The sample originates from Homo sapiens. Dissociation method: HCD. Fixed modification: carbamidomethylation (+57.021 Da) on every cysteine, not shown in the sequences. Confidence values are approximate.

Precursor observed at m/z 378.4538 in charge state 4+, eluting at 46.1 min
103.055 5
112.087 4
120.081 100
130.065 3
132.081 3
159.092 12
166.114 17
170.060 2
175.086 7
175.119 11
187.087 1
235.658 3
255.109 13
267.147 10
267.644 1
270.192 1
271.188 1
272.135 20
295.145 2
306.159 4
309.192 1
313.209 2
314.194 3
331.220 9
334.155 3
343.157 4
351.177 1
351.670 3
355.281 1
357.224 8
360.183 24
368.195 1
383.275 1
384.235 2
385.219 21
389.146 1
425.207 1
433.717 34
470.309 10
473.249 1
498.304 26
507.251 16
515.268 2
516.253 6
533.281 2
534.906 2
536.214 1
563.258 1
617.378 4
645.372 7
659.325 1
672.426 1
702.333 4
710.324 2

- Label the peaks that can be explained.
  175.12,y1 +R
331.22,y2 +R
166.11,y2++
533.28,y4 +SD
267.15,y4++
360.18,y5++ +W
433.72,y6++ +F
507.25,y7++ +F
272.14,b2 +DR
385.22,b3 +L
498.30,b4 +L
645.37,b5 +F
313.21,y2-H2O
314.19,y2-NH3
515.27,y4-H2O
516.25,y4-NH3
702.33,y5-NH3
351.18,y5-H2O++
351.67,y5-NH3++
425.21,y6-NH3++
255.11,b2-NH3
368.20,b3-NH3
357.22,a3
470.31,a4
617.38,a5
270.19,int. RL
295.15,int. FF
306.16,int. FW-CO
334.16,int. FW
383.28,int. RLL
389.15,int. WSD
536.21,int. FWSD
112.09,Imm-R-NH3
120.08,Imm-F
159.09,Imm-W

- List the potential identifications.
  DRLLFFWSDRR
Estimated probability: 0.99

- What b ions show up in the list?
  b2, b3, b4 and b5.

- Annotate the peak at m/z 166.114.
  Ion y2++ is the peak at m/z 166.114: the last 2 residues (RR), charge 2+.